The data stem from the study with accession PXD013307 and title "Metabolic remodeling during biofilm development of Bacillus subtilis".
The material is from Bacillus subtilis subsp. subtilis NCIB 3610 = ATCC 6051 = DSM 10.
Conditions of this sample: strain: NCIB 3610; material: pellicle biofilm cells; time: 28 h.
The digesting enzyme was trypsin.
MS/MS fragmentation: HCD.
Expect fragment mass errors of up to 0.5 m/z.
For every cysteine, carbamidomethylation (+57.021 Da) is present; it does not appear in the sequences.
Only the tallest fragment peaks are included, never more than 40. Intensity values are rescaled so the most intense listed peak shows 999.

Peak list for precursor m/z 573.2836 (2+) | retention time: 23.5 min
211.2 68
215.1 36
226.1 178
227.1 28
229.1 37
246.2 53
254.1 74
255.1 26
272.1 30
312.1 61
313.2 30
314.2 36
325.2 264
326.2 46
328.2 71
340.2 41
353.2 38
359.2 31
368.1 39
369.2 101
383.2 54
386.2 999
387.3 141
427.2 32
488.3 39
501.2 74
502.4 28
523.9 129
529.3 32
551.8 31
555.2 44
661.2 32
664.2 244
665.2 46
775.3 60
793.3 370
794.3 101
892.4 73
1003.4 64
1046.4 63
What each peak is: 272.1 y2 +PR | 386.2 y3 +N | 775.3 y6 +EME | 488.3 y8^2 +VT | 254.1 y2-H2O | 368.1 y3-H2O | 369.2 y3-NH3 | 353.2 b4-H2O | 387.3 y3+i
Sequence: LGVTEMENPR 90%
Mods: none; Molecular formula: C47H80N14O17S; Theoretical neutral mass: 1144.5547 Da; Measured neutral mass: 1144.553 Da; Residues whose order the peaks leave open: L1-G2, V3-T4, E5-E7, P9-R10